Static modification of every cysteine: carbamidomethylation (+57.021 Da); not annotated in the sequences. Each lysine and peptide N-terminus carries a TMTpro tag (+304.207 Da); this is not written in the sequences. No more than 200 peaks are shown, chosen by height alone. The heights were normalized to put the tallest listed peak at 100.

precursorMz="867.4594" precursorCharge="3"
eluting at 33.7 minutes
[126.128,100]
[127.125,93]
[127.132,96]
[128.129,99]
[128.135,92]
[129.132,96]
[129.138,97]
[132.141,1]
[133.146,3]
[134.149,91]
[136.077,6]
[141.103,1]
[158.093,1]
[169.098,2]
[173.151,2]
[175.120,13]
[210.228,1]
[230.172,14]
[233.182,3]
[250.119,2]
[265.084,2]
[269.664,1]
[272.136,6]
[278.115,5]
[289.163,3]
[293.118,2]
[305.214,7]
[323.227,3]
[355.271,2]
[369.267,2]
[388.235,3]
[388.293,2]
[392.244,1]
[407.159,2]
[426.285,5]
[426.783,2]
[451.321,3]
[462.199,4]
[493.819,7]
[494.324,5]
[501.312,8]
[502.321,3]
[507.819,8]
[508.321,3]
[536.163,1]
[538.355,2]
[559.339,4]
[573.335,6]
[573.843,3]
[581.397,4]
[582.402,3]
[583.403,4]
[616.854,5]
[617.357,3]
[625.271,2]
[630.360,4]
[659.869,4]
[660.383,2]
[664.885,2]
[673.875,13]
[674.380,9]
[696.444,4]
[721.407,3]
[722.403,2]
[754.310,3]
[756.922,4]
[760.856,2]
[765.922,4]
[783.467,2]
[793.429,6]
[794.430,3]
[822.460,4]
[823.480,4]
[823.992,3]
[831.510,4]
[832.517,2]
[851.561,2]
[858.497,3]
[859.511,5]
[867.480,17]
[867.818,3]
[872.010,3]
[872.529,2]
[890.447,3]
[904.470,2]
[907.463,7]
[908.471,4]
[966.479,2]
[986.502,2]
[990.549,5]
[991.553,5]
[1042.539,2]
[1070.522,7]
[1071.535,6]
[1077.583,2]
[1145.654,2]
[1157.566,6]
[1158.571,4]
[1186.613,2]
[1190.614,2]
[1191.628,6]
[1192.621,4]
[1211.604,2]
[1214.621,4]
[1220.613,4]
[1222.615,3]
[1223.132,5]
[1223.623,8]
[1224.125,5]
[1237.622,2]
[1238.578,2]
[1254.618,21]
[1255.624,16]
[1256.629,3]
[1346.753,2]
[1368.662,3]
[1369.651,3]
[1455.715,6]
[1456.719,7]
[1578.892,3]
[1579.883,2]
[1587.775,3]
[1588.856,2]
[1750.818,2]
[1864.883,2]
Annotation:
y1: 175.120
y2: 289.163
y3: 388.235
y4: 501.312
y5: 630.360
y6: 793.429
y7: 907.463
y8: 1070.522
y9: 1157.566
y10: 1254.618
y11: 1368.662
y12: 1455.715
b1++: 369.267
b2: 851.561
b2++: 426.285
b3++: 507.819
b4: 1145.654
b4++: 573.335
b5++: 616.854
b6: 1346.753
b6++: 673.875
b8++: 765.922
b10++: 904.470
y1-NH3: 158.093
y2-NH3: 272.136
y7-NH3: 890.447
b8-H2O++: 756.922
internal NY-CO: 250.119
internal NY: 278.115
internal NYE: 407.159
internal NPSY: 462.199
internal PSYNYE: 754.310
immonium Y: 136.077
whole tag: 305.214
reporter: 126.128
reporter: 127.125
reporter: 127.132
reporter: 128.129
reporter: 128.135
reporter: 129.132
reporter: 129.138
reporter: 132.141
reporter: 133.146
reporter: 134.149
b2++ isotope: 426.783
y4 isotope: 502.321
b3++ isotope: 508.321
b5++ isotope: 617.357
b6++ isotope: 674.380
y6 isotope: 794.430
y7 isotope: 908.471
y8 isotope: 1071.535
y9 isotope: 1158.571
y10 isotope: 1255.624
y10 2nd isotope: 1256.629
y12 isotope: 1456.719
Interpretation: KNYMSNPSYNYEIVNR (confidence 99%)
Theoretical neutral mass: 2599.3350 Da
Error: +8.2 ppm
Bond coverage: 15 of 15
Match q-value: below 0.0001
Observed mass: 2599.356 Da

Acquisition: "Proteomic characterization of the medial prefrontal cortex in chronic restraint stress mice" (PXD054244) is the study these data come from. Sample: Mus musculus. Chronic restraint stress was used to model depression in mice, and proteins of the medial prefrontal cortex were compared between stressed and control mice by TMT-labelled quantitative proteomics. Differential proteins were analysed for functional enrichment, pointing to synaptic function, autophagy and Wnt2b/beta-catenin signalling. Experimental condition: material: medial prefrontal cortex. For digestion, trypsin was used. The experiment used Orbitrap Fusion Lumos as its mass spectrometer.